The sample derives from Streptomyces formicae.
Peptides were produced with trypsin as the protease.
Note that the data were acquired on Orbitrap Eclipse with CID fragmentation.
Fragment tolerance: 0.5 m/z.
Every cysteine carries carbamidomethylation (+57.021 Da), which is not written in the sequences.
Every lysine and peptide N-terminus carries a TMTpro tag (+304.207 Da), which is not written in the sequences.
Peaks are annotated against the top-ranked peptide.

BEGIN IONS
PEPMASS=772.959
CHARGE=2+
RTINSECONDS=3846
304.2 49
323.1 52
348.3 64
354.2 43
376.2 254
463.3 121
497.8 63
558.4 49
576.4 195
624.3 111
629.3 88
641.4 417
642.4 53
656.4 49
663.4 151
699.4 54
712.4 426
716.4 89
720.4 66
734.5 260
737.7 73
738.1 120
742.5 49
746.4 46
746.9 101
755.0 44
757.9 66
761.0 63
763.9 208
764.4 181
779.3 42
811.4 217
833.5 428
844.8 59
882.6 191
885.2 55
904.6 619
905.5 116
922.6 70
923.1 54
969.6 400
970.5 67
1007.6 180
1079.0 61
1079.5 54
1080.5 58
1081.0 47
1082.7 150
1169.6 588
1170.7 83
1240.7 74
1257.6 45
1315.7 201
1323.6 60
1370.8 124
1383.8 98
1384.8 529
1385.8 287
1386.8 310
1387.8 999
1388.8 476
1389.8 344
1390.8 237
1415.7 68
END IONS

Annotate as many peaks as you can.
y6 641.4
y7 +A 712.4
y8 +V 811.4
y9 +A 882.6
y10 +S 969.6
y11 +L 1082.7
y12 +S 1169.6
b1 +A 376.2
b2 +S 463.3
b3 +L 576.4
b4 +S 663.4
b5 +A 734.5
b6 +V 833.5
b7 +A 904.6
b11 1257.6
b12 +L 1370.8
y6-NH3 624.3
b3-H2O 558.4
b5-H2O 716.4
b11-NH3 1240.7
a1 348.3
p-H2O²⁺ 763.9
y6 13C 642.4
b7 13C 905.5
y10 13C 970.5
y12 13C 1170.7

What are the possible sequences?
ASLSAVAPGQALR - 0.99

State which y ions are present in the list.
y6, y7, y8, y9, y10, y11 and y12.

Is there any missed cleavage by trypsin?
The peptide contains none.